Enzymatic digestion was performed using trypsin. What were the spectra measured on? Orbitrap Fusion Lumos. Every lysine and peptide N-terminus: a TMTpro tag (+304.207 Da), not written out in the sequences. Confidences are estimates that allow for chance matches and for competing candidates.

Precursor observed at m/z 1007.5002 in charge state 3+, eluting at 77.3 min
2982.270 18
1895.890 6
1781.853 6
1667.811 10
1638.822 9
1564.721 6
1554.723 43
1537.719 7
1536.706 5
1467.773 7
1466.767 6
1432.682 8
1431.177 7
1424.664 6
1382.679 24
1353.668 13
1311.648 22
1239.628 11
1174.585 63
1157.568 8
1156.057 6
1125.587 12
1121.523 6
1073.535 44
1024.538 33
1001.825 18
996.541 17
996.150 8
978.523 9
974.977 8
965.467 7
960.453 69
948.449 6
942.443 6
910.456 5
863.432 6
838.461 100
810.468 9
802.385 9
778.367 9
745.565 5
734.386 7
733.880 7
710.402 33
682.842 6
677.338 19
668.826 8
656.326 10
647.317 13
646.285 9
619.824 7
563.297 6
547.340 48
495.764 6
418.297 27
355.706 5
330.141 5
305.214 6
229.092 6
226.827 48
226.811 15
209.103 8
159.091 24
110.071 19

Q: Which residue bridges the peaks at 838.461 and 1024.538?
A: Spacing 186.077 -> tryptophan (W), residue mass 186.079.

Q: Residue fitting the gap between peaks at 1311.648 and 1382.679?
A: Gap: 71.031 | Match: alanine (A) | Residue mass: 71.037

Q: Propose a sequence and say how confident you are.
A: {"LEYQWTNNIGDAHTIGTRPDNGML": "near certain"}

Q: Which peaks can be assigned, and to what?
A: 646.285 y6; 802.385 y7 +R; 960.453 y9 +GT; 1073.535 y10 +I; 1174.585 y11 +T; 1311.648 y12 +H; 656.326 y12++; 1382.679 y13 +A; 1554.723 y15 +GD; 1667.811 y16 +I; 1781.853 y17 +N; 1895.890 y18 +N; 948.449 y18++; 418.297 b1 +L; 547.340 b2 +E; 710.402 b3 +Y; 838.461 b4 +Q; 1024.538 b5 +W; 1125.587 b6 +T; 1239.628 b7 +N; 1353.668 b8 +N; 1466.767 b9 +I; 942.443 y9-H2O; 1157.568 y11-NH3; 647.317 y12-H2O++; 682.842 y13-H2O++; 1536.706 y15-H2O; 965.467 b14-H2O++; 810.468 a4; 996.541 a5; 1001.825 precursor-NH3+++; 209.103 internal-AH; 229.092 internal-NN; 330.141 internal-TNN; 110.071 imm. H; 159.091 imm. W; 305.214 cleaved tag; 1467.773 b9 isotope; 1537.719 y15-H2O isotope

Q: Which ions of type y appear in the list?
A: y6, y7, y9, y10, y11, y12, y13, y15, y16, y17 and y18.